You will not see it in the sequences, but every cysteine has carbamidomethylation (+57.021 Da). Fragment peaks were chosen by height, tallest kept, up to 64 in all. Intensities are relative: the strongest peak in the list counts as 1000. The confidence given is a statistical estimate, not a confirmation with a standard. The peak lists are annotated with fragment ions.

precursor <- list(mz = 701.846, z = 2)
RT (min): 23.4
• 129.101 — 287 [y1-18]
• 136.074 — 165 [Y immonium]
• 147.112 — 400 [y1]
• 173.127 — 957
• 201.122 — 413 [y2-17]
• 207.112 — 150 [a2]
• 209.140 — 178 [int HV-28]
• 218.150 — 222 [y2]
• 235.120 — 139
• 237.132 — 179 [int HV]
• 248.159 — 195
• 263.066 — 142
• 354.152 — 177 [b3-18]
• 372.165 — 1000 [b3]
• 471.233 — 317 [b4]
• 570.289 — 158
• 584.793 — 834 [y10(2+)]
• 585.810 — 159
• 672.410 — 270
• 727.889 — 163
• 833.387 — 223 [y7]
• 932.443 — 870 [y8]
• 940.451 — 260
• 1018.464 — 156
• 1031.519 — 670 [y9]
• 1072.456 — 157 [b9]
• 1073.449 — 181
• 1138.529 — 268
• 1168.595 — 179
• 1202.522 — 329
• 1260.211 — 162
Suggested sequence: AYHVVDEEELAK
Match confidence: 0.99
Mods: none
Molecular formula: C62H95N15O22
Matched intensity: 63%
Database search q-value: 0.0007
Precursor neutral mass: 1401.677 Da
Order not fixed by the main ion series: A1-Y2, D6-E9

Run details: Protease used: trypsin. Acquisition details: instrument Orbitrap Exploris 480, fragmentation HCD.